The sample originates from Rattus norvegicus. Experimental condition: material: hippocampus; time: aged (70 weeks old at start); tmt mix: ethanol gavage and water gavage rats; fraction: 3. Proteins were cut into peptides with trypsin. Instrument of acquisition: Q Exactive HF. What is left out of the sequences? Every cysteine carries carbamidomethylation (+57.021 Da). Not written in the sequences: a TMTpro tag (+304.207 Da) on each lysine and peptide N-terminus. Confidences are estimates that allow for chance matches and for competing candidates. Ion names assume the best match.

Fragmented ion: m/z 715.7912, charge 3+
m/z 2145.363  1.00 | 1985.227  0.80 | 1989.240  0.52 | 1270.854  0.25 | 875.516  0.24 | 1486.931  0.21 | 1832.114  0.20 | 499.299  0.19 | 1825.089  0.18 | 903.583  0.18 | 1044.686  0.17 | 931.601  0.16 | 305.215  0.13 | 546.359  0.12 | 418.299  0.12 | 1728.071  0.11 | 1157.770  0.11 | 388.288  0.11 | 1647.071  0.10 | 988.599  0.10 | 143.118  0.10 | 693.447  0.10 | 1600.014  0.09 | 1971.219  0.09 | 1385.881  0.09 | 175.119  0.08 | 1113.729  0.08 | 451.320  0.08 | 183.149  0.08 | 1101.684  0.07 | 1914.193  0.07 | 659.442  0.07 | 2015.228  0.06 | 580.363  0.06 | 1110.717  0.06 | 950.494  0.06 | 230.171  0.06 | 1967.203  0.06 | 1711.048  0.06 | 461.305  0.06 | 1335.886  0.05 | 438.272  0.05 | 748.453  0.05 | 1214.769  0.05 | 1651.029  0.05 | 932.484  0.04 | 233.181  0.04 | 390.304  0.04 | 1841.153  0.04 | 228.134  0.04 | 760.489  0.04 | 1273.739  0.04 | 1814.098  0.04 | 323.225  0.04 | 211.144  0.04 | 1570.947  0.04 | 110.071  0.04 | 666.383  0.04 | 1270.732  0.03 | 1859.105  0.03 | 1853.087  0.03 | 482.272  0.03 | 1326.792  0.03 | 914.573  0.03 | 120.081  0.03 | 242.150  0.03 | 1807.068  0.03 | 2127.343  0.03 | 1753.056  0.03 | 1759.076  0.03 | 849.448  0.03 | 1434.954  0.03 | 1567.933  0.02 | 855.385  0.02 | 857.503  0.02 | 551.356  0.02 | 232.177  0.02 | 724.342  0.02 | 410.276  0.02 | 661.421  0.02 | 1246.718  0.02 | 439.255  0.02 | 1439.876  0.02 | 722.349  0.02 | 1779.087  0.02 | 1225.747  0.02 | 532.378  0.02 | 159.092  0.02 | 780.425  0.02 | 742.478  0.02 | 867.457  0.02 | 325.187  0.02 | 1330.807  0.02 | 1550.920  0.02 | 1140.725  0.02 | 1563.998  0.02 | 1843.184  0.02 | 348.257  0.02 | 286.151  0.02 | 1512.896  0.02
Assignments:
y1 +R: 175.119
y4 +PVQ: 499.299
y5 +K: 931.601
y6 +I: 1044.686
y7 +L: 1157.770
y8 +L: 1270.854
y9 +D: 1385.881
y9^2+: 693.447
y10 +T: 1486.931
y11 +L: 1600.014
y12 +Q: 1728.071
b1 +L: 418.299
b2 +Q: 546.359
b3 +L: 659.442
b4 +T: 760.489
b5 +D: 875.516
b6 +L: 988.599
b7 +L: 1101.684
b8 +I: 1214.769
b9 +K: 1647.071
b11 +PV: 1843.184
y2-NH3: 286.151
y4-NH3: 482.272
y5-NH3: 914.573
y12-NH3: 1711.048
b4-H2O: 742.478
b5-H2O: 857.503
a1: 390.304
p: 2145.363
int(PVQ): 325.187
intact tag: 305.215
Matches: {"LQLTDLLIKPVQR": "very high, 99%"}
Mass error: -1.1 ppm; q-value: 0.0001; Species: Rattus norvegicus; Order not shown by the fragments: P10-V11